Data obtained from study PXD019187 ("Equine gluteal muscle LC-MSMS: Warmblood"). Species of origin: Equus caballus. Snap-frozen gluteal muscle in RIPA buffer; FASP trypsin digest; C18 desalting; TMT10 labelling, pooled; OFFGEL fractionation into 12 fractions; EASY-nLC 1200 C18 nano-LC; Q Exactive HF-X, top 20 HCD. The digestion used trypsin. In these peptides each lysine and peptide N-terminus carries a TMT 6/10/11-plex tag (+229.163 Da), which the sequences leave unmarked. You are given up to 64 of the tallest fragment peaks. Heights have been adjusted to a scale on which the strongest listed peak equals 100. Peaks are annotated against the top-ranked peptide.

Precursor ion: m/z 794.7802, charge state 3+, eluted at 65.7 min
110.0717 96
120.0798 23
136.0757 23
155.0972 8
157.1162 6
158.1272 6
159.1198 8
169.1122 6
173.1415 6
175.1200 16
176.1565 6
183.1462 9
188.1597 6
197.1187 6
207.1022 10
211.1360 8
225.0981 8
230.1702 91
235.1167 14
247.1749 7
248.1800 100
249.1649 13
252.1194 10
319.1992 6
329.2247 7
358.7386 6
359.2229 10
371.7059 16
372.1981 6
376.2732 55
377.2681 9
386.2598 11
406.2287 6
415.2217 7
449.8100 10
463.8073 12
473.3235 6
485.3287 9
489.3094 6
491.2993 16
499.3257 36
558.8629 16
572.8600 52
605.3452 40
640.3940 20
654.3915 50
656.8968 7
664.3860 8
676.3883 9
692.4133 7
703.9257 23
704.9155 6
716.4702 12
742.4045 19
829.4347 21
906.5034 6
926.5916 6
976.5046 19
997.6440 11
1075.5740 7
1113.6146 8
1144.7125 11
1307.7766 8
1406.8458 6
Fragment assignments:
376.2732 y1+
491.2993 y2+
605.3452 y3+
742.4045 y4+
371.7059 y4++
829.4347 y5+
415.2217 y5++
976.5046 y6+
1075.5740 y7+
716.4702 b2+
358.7386 b2++
463.8073 b4++
997.6440 b5+
499.3257 b5++
1144.7125 b6+
572.8600 b6++
1307.7766 b7+
654.3915 b7++
1406.8458 b8+
703.9257 b8++
225.0981 internal SH
110.0717 immonium H
120.0798 immonium F
136.0757 immonium Y
230.1702 intact tag
Best hit: EKPLAFYVFSHNDK (0.99)
Chemical formula: C104[13C]12H175N22[15N]3O28; Monoisotopic mass: 2381.3352 Da; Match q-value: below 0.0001; From protein: Aldehyde dehydrogenase (ALDH3A2, A0A3Q2HBG5); Species: Equus caballus; Residues whose order the peaks leave open: E1-K2, P3-L4